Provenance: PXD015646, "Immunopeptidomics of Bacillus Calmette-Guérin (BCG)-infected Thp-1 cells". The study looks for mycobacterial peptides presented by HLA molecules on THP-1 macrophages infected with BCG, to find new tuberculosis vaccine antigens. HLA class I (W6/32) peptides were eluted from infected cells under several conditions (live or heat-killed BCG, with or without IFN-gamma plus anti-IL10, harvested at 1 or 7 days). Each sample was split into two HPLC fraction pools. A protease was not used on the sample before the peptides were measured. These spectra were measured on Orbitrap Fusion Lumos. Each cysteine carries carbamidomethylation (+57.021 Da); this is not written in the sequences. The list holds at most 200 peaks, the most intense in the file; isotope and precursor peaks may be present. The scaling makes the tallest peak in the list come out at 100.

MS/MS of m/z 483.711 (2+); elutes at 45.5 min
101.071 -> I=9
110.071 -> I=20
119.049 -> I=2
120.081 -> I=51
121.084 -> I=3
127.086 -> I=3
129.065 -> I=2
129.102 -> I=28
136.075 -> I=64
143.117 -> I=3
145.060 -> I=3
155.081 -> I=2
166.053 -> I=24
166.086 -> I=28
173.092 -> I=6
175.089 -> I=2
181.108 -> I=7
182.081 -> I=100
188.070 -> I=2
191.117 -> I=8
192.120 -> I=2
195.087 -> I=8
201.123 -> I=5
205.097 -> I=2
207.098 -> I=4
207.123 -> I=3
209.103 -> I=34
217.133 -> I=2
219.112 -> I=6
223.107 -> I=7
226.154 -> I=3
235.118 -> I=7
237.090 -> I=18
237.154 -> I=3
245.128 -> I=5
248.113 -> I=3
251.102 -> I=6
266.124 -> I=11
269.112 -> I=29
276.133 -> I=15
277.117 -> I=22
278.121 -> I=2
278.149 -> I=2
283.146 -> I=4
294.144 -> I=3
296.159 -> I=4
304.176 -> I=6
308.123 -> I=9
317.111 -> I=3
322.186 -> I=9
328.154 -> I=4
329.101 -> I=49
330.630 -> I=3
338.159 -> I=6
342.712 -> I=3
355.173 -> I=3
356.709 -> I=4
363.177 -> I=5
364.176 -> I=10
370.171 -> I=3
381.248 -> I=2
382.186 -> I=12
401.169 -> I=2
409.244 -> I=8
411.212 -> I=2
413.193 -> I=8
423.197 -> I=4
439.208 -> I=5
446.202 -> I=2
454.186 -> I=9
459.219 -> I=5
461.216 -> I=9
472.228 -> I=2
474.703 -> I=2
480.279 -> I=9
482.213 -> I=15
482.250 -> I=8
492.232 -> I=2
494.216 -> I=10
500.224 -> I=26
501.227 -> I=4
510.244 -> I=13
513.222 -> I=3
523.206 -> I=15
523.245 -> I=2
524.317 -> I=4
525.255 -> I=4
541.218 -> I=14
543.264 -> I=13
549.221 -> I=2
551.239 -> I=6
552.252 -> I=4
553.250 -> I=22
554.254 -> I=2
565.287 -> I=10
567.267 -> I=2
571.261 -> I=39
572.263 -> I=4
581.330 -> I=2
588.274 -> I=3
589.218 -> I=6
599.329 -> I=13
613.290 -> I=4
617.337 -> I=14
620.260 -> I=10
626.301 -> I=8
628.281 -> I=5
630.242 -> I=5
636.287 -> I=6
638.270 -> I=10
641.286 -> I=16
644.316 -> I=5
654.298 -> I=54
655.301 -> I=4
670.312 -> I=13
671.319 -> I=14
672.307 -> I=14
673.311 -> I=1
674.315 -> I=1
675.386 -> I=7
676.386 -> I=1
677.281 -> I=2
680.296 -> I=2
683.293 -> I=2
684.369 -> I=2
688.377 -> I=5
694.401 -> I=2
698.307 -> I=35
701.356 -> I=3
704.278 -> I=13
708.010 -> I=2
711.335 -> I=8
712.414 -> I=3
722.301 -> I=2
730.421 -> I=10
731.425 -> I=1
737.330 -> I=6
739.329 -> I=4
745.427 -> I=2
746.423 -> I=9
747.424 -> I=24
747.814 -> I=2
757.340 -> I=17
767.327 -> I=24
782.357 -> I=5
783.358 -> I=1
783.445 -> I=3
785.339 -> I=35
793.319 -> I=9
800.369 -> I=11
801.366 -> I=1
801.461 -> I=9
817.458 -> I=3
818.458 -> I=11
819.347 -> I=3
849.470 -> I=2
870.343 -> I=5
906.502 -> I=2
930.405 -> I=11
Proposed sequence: FPHGAMGSY
Estimated confidence: 0.99
PTMs: none
Molecular formula: C44H59N11O12S
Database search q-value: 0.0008
Protein: Homeobox protein Nkx-2.4 (NKX2-4, Q9H2Z4)
Protein positions: 102-110
Measured neutral mass: 965.407 Da
Order not shown by the fragments: none
Peak assignments: 110.071 = immonium H, 120.081 = immonium F, 121.084 = immonium F isotope, 136.075 = immonium Y, 182.081 = y1, 217.133 = a2, 245.128 = b2, 251.102 = y2-H2O, 266.124 = internal HGA, 269.112 = y2, 308.123 = y3-H2O, 363.177 = internal PHGA, 364.176 = b3-H2O, 382.186 = b3, 401.169 = y8-H2O++, 411.212 = a4, 439.208 = b4, 474.703 = prec-H2O++, 482.250 = a5, 492.232 = b5-H2O, 494.216 = internal PHGAM, 510.244 = b5, 551.239 = internal PHGAMG, 613.290 = a6, 641.286 = b6, 670.312 = a7, 680.296 = b7-H2O, 698.307 = b7, 704.278 = y7-H2O, 757.340 = a8, 767.327 = b8-H2O, 785.339 = b8, 819.347 = y8
Another precursor seems to contribute: HAFGSATQF (2+, m/z 483.23): 166.086 = y1, 209.103 = b2, 294.144 = y2, 413.193 = b4, 500.224 = b5, 571.261 = b6, 672.307 = b7, 800.369 = b8